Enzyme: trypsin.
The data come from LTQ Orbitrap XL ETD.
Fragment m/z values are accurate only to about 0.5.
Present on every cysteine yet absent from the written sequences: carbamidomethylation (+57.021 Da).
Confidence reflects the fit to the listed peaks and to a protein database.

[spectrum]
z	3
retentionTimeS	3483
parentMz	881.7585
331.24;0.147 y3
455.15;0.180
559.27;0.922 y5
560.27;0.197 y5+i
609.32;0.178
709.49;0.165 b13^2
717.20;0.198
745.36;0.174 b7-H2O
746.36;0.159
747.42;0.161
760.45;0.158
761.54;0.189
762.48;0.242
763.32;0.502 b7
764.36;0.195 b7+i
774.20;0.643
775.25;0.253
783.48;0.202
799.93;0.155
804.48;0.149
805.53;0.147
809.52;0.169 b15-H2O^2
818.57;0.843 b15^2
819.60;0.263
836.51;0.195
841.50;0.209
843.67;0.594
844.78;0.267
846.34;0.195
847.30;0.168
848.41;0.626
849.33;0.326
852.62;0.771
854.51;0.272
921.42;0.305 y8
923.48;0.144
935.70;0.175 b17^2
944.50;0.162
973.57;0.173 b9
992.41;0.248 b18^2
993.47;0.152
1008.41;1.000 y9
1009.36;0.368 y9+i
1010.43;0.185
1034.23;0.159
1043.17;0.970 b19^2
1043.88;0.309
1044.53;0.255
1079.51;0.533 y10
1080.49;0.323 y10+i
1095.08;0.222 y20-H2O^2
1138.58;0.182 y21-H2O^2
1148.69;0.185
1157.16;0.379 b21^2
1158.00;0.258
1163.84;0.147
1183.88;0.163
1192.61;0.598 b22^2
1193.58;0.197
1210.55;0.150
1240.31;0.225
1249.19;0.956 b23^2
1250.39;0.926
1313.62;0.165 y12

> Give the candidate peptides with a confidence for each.
1) VHISPNDIPPMESFASM[+15.9949]NTPMALK: 0.99